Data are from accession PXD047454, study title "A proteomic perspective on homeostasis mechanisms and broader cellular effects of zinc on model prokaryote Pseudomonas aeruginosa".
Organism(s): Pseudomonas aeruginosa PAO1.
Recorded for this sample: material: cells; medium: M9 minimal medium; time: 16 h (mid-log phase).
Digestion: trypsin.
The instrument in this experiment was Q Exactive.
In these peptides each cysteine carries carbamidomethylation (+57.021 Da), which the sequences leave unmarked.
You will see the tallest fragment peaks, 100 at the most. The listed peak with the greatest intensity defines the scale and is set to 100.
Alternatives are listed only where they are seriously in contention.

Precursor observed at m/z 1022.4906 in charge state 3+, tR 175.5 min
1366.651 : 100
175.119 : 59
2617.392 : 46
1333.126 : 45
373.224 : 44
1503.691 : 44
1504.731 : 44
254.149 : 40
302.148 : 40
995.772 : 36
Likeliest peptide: FPGVNASIDGNDIVYHGYQDIGVAVSSDR
Confidence in the match: 60%
Runners-up: something unlisted (40%)
Precursor neutral mass: 3064.450 Da
Peaks accounted for: 175.119: y1, 1366.651: y13, 1503.691: y14, 1333.126: y25 2+, 302.148: b3, 254.149: int. PGV